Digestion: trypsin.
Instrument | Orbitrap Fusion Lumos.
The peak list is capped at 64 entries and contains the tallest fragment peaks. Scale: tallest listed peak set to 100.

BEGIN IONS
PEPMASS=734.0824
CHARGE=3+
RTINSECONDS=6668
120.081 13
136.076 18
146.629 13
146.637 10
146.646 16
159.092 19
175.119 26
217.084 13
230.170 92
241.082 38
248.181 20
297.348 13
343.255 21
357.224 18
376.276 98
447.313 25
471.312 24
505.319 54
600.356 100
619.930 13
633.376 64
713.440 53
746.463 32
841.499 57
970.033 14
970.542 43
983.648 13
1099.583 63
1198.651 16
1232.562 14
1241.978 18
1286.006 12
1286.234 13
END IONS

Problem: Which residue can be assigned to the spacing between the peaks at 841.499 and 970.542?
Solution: It works out to 129.043, which fits glutamate (E) (residue mass 129.043).

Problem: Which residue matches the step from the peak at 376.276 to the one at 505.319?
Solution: With a residue mass of 129.043, glutamate (E) matches the gap of 129.043.

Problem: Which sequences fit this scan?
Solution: (tmt)-IQELQEEVQQLQEK(tmt)
Confidence: 99%
Next best: none found

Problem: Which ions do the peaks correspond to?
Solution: [(230.170, "cleaved tag"), (343.255, "b1"), (376.276, "y1"), (471.312, "b2"), (505.319, "y2"), (600.356, "b3"), (633.376, "y3"), (713.440, "b4"), (746.463, "y4"), (841.499, "b5"), (970.542, "b6"), (1099.583, "b7"), (1198.651, "b8")]

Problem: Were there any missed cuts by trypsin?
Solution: No missed sites.

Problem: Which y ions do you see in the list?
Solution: y1, y2, y3 and y4.

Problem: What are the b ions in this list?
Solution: b1, b2, b3, b4, b5, b6, b7 and b8.

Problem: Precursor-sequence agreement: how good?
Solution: With a calculated m/z of 734.0790, the error comes to +4.6 ppm.